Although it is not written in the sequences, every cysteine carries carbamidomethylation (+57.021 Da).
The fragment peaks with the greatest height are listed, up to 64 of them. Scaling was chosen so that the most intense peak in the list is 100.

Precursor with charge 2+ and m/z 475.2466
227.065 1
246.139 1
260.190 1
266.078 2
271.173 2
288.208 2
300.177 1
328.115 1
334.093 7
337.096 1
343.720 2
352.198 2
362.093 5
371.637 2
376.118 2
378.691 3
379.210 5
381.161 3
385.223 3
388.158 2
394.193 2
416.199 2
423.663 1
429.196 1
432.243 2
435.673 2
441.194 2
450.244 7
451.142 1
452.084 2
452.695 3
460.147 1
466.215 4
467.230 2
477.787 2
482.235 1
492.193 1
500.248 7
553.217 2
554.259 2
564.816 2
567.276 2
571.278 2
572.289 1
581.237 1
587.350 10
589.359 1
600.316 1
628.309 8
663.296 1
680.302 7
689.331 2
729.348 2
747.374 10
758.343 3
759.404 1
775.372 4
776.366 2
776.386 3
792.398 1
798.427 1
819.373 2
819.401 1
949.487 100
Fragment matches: 379.210 = y3 +GFR | 450.244 = y4 +A | 680.302 = y6 +DD | 385.223 = b3 +LRD | 500.248 = b4 +D | 571.278 = b5 +A | 628.309 = b6 +G | 775.372 = b7 +F | 819.373 = y7-NH3 | 482.235 = b4-H2O | 554.259 = b5-NH3 | 758.343 = b7-NH3 | 600.316 = a6 | 949.487 = parent
Putative peptide: LRDDAGFR (high)
PTMs: none | Chemical formula: C40H64N14O13 | Mass error: +1.0 ppm | Explained intensity: 58% | Cleavages seen: 6 of 7 | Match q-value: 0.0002 | From protein: RNA polymerase sigma factor (CCNA_01718, A0A0H3C8T2) | Protein positions: 58-65 | Protein's organism: Caulobacter vibrioides | Residues whose order the peaks leave open: L1-R2

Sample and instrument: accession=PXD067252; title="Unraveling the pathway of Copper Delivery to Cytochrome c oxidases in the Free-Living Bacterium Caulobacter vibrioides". Sample organism: Caulobacter vibrioides NA1000. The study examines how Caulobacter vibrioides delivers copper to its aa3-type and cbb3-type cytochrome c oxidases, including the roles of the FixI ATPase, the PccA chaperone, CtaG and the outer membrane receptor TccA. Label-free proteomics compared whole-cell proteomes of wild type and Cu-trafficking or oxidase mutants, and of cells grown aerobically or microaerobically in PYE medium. The sample: strain: NA1000; material: whole cells. The proteins had been digested by trypsin. The instrument in this experiment was timsTOF Pro.